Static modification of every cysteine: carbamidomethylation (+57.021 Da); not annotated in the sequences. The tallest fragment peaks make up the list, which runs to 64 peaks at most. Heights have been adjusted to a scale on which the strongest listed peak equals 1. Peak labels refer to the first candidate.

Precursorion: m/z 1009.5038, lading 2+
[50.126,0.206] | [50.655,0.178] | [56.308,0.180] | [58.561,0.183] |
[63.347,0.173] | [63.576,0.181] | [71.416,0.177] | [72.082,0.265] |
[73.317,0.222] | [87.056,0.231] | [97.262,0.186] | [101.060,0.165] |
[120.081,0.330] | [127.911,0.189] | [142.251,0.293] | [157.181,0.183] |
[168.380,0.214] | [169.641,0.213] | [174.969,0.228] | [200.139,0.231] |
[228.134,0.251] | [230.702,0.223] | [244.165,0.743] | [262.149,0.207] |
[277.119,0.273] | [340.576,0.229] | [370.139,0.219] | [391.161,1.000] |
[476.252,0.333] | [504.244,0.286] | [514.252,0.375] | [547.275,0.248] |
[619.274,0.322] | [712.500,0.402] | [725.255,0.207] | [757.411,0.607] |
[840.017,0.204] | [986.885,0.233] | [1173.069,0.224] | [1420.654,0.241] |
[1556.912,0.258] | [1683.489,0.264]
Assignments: 244.17: y2 +PK, 547.28: y5 +STD, 757.41: y7 +PL, 277.12: b2 +FE, 391.16: b3 +N, 504.24: b4 +I, 619.27: b5 +D, 476.25: a4, 514.25: internal PLSTD, 72.08: imm V, 87.06: imm N, 120.08: imm F
Assignment: FENIDVSLDEVPLSTDPK
Reliability: 90%
Close rivals: none
Chemical formula: C89H140N20O33
Theoretical neutral mass: 2016.9892 Da
Explained intensity: 43%
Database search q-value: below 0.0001

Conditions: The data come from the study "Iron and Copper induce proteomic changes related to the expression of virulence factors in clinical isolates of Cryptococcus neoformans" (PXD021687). Sample from Cryptococcus neoformans VNI. Experimental condition: strain: clinical isolate 2807 (VNI); material: cytoplasmic protein extract of yeast cells; medium: minimal medium. Digest: trypsin. Spectrometer: Q Exactive HF.